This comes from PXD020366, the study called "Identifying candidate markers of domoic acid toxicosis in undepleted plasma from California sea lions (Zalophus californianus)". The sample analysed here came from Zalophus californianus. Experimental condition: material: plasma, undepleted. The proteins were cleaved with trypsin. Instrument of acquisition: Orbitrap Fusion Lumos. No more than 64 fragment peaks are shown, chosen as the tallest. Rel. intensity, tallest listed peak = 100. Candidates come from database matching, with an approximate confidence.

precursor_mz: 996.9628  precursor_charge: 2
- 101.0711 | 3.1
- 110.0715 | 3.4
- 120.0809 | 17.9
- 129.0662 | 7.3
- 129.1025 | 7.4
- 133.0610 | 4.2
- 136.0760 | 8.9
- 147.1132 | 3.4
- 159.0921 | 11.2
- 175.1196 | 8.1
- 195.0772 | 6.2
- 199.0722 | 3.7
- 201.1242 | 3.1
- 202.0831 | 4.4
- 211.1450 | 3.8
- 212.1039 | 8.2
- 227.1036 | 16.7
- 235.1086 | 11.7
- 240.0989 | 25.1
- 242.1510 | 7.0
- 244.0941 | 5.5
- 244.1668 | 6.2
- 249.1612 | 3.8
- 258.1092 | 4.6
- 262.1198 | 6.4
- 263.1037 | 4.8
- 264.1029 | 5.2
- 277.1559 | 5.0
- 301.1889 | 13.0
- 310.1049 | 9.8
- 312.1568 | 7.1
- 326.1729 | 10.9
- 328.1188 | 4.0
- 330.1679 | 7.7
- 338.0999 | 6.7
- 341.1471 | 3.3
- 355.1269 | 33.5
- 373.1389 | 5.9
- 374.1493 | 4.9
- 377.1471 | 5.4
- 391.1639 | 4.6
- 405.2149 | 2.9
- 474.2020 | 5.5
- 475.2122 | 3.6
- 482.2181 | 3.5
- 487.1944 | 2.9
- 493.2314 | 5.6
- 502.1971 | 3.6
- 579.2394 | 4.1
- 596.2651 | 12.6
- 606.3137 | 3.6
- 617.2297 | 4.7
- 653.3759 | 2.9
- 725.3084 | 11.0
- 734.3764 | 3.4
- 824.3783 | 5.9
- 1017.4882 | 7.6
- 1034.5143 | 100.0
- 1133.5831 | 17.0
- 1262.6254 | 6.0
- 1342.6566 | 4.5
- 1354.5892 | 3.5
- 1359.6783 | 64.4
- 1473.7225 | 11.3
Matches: {"EQDFNPEVPLVENFC(cam)R": "almost certain"}
Molecular formula: C87H129N23O29S
Calculated monoisotopic mass: 1991.9047 Da
Explained intensity: 72%
Cleavages seen: 12 of 15
Organism: Zalophus californianus
Precursor neutral mass: 1991.911 Da
Order not shown by the fragments: E1-Q2, P9-L10, F14-C15
Explained peaks:
- 101.0711 | 3.1 = Q immonium
- 110.0715 | 3.4 = unknown
- 120.0809 | 17.9 = F immonium
- 129.0662 | 7.3 = unknown
- 129.1025 | 7.4 = unknown
- 133.0610 | 4.2 = unknown
- 136.0760 | 8.9 = unknown
- 147.1132 | 3.4 = unknown
- 159.0921 | 11.2 = unknown
- 175.1196 | 8.1 = y1
- 195.0772 | 6.2 = unknown
- 199.0722 | 3.7 = unknown
- 201.1242 | 3.1 = unknown
- 202.0831 | 4.4 = unknown
- 211.1450 | 3.8 = int PL
- 212.1039 | 8.2 = int NP
- 227.1036 | 16.7 = int PE
- 235.1086 | 11.7 = int DF-CO
- 240.0989 | 25.1 = b2-H2O
- 242.1510 | 7.0 = unknown
- 244.0941 | 5.5 = int QD
- 244.1668 | 6.2 = unknown
- 249.1612 | 3.8 = unknown
- 258.1092 | 4.6 = b2
- 262.1198 | 6.4 = int FN
- 263.1037 | 4.8 = int DF
- 264.1029 | 5.2 = unknown
- 277.1559 | 5.0 = unknown
- 301.1889 | 13.0 = unknown
- 310.1049 | 9.8 = unknown
- 312.1568 | 7.1 = unknown
- 326.1729 | 10.9 = int PEV
- 328.1188 | 4.0 = unknown
- 330.1679 | 7.7 = unknown
- 338.0999 | 6.7 = unknown
- 341.1471 | 3.3 = int NPE
- 355.1269 | 33.5 = b3-H2O
- 373.1389 | 5.9 = b3
- 374.1493 | 4.9 = unknown
- 377.1471 | 5.4 = int DFN
- 391.1639 | 4.6 = int QDF
- 405.2149 | 2.9 = unknown
- 474.2020 | 5.5 = int DFNP
- 475.2122 | 3.6 = unknown
- 482.2181 | 3.5 = y3
- 487.1944 | 2.9 = unknown
- 493.2314 | 5.6 = unknown
- 502.1971 | 3.6 = b4-H2O
- 579.2394 | 4.1 = y4-NH3
- 596.2651 | 12.6 = y4
- 606.3137 | 3.6 = unknown
- 617.2297 | 4.7 = b5-NH3
- 653.3759 | 2.9 = unknown
- 725.3084 | 11.0 = y5
- 734.3764 | 3.4 = unknown
- 824.3783 | 5.9 = y6
- 1017.4882 | 7.6 = y8-NH3
- 1034.5143 | 100.0 = y8
- 1133.5831 | 17.0 = y9
- 1262.6254 | 6.0 = y10
- 1342.6566 | 4.5 = y11-NH3
- 1354.5892 | 3.5 = unknown
- 1359.6783 | 64.4 = y11
- 1473.7225 | 11.3 = y12